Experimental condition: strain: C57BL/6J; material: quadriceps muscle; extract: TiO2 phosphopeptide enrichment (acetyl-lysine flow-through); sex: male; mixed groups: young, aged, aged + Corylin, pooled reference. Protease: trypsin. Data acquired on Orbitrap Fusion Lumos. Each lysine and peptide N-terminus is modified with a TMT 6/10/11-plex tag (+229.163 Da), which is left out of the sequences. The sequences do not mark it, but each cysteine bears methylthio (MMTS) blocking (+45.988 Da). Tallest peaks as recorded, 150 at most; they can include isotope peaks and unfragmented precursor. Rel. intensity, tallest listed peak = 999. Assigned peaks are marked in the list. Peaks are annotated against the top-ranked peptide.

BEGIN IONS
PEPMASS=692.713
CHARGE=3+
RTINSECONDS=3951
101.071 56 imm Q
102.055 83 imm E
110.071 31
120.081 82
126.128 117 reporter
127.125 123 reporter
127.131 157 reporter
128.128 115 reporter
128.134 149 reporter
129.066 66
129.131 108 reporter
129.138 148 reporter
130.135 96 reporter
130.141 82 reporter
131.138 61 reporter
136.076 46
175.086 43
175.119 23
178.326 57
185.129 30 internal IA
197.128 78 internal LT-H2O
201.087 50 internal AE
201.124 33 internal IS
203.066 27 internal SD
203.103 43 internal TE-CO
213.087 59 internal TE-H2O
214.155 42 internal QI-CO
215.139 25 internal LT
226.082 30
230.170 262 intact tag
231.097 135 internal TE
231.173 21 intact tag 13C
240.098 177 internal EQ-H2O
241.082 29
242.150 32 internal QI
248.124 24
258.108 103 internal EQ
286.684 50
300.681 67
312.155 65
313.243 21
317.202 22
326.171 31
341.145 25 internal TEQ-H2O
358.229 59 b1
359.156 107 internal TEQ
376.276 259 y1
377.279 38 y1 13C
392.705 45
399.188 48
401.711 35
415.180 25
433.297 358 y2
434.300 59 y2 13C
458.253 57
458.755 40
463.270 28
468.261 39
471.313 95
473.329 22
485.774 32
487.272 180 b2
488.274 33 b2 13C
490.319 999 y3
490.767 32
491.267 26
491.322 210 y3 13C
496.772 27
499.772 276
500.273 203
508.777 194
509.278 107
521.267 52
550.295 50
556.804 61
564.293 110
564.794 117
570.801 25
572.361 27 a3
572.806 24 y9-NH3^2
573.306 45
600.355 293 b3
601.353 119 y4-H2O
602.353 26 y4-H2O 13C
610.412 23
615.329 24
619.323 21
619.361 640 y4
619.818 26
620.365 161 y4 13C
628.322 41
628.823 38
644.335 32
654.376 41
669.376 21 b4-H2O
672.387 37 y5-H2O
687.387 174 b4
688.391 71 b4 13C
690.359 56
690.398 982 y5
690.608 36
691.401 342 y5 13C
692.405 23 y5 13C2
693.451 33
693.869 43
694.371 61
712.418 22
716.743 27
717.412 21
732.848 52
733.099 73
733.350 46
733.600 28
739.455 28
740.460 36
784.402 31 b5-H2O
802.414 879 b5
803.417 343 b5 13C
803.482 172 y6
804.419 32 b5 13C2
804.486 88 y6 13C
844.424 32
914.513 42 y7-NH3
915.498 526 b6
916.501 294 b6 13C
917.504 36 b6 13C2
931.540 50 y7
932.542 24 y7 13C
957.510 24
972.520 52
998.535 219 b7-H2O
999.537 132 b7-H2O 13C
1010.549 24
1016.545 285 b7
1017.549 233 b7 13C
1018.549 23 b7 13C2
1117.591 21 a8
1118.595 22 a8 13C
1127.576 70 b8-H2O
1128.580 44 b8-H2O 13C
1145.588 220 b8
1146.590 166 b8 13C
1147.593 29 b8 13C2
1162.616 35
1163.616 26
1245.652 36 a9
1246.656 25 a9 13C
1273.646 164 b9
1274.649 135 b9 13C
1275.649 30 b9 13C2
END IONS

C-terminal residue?
Lysine, K.

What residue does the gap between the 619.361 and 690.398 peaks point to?
The spacing comes out at 71.037. That corresponds to alanine (A), residue mass 71.037.

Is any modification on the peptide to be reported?
No modification to report.

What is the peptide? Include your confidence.
1. QEISDLTEQIAEGGK - very high, 99%

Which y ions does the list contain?
y1, y2, y3, y4, y5, y6 and y7.

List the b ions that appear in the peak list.
b1, b2, b3, b4, b5, b6, b7, b8 and b9.